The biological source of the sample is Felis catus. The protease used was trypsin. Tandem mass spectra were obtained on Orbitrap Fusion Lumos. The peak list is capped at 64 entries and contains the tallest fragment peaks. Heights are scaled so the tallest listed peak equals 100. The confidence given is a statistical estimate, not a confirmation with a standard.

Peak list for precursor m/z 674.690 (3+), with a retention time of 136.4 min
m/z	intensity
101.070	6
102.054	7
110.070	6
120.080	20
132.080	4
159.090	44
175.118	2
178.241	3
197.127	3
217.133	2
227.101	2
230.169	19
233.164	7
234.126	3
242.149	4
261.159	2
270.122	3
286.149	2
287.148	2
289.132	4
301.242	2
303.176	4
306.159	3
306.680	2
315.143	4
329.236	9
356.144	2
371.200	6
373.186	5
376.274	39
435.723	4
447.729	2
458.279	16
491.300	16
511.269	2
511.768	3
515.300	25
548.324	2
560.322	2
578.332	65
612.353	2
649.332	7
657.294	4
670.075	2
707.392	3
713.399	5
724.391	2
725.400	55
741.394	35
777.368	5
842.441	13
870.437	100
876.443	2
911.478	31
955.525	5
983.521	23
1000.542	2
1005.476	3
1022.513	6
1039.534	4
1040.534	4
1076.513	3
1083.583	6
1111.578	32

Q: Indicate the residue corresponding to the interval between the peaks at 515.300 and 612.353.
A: The gap is 97.053, which matches proline (P), residue mass 97.053.

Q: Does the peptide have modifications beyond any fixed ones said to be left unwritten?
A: Yes, the peptide bears a TMT 6/10/11-plex tag on the N-terminus and a TMT 6/10/11-plex tag on K13.

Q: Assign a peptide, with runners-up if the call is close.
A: [TMT6plex]-VEGPEEIQWFSDK[TMT6plex]
Estimated confidence: confident

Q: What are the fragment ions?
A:
  101.070 imm(Q)
  102.054 imm(E)
  120.080 imm(F)
  159.090 imm(W)
  227.101 int. PE
  230.169 whole tag
  242.149 int. IQ
  287.148 int. QW-CO
  301.242 a(1)
  315.143 int. QW
  329.236 b(1)
  356.144 int. PEE
  376.274 y(1)
  447.729 y(5)-NH3++
  458.279 b(2)
  491.300 y(2)
  511.269 y(6)-H2O++
  515.300 b(3)
  560.322 y(3)-H2O
  578.332 y(3)
  612.353 b(4)
  707.392 y(4)-H2O
  713.399 a(5)
  725.400 y(4)
  741.394 b(5)
  842.441 a(6)
  870.437 b(6)
  911.478 y(5)
  955.525 a(7)
  983.521 b(7)
  1022.513 y(6)-NH3
  1039.534 y(6)
  1040.534 y(6) iso1
  1083.583 a(8)
  1111.578 b(8)

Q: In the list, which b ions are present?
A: b1, b2, b3, b4, b5, b6, b7 and b8.

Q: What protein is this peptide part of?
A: Citramalyl-CoA lyase (CLYBL, A0ABI7WN51), residues 229 to 241.

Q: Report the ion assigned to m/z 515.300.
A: That's b(3) at m/z 515.300, in other words the first 3 residues (VEG), charge 1+.

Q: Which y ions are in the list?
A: y1, y2, y3, y4, y5 and y6.